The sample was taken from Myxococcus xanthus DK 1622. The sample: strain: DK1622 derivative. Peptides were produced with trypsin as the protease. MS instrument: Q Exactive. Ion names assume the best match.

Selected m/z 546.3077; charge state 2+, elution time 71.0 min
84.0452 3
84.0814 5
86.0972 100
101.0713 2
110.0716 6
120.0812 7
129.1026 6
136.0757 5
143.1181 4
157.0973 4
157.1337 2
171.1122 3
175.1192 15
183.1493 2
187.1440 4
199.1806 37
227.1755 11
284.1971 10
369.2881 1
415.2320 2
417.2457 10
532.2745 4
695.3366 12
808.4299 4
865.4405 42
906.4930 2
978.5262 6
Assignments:
mz,ion
86.0972,immonium L/I
865.4405,y7
199.1806,a2
175.1192,y1
695.3366,y5
227.1755,b2
417.2457,y3
284.1971,b3
978.5262,y8
136.0757,immonium Y
143.1181,internal-LG-28
532.2745,y4
171.1122,internal-LG
84.0452,immonium E-18
Candidate: LLGLYDLER
Confidence: 99%
Not ruled out: none close
Formula: C50H82N12O15 | Precursor error: -1.3 ppm | Share of listed intensity explained: 86% | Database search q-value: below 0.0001 | Protein match: Sigma-54 dependent transcriptional regulator, Fis family (MXAN_4020, Q1D574) | Position in protein: 143-151 | Organism: Myxococcus xanthus | Measured neutral mass: 1090.601 Da